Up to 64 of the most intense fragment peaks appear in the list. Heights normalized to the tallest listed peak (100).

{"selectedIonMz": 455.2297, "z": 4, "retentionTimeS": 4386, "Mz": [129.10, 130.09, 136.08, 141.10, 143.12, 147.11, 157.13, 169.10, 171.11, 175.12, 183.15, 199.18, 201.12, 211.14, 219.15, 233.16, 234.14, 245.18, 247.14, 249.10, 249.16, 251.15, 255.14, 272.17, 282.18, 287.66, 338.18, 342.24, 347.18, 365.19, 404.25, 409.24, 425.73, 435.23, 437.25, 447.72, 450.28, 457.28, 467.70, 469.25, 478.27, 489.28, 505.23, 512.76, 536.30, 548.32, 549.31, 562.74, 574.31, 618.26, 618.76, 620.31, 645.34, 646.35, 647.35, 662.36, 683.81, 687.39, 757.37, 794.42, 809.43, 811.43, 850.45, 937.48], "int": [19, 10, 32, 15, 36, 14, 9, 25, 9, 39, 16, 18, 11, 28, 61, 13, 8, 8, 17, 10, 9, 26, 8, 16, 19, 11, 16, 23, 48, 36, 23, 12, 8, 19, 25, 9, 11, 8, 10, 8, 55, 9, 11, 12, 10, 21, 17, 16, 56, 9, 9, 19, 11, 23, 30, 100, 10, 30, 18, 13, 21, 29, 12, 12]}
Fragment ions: 143.12 = a2, 171.11 = b2, 175.12 = y1, 447.72 = y7^2, 489.28 = y4, 505.23 = y8^2, 562.74 = y9^2, 618.26 = y10-H2O^2, 618.76 = y10-NH3^2, 620.31 = y5, 683.81 = y11^2, 757.37 = y6
Peptide: GIPALIEN[+0.9840]DHHMNSIR (very strong)
Mods: deamidation on N8
Intensity explained: 15%
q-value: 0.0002
Measured neutral mass: 1816.890 Da
Order not shown by the fragments: G1-I2, P3-L5, I6-E7, N13-I15

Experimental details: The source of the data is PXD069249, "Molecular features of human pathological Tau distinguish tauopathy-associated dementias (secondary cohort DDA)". The sample under study is from Homo sapiens. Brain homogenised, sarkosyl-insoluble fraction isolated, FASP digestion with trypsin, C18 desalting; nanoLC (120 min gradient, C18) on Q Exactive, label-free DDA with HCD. Recorded for this sample: material: brain tissue, Brodmann area 39; extract: sarkosyl-insoluble fraction; clinical group: corticobasal degeneration. Enzyme: trypsin. The measurements used Q Exactive HF as the mass spectrometer and HCD for fragmentation.